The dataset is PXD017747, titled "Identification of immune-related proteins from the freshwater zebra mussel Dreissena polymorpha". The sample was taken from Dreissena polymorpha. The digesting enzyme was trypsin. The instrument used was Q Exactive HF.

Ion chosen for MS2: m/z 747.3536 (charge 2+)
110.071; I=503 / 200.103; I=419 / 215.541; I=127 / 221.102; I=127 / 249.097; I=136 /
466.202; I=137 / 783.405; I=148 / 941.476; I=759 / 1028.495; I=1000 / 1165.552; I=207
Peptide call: AQEHSGTSGTTYVR
Match probability: 0.90
Mods: none; Chemical formula: C61H96N20O24; Calculated monoisotopic mass: 1492.6906 Da; Precursor mass error: +1.3 ppm; Backbone bonds with an ion: 5 of 13; Residues the ladder does not order: A1-Q2, G6-T7, S8-R14
Fragment matches:
imm. H: 110.07
b2: 200.10
b4: 466.20
y7: 783.41
y9: 941.48
y10: 1028.50
y11: 1165.55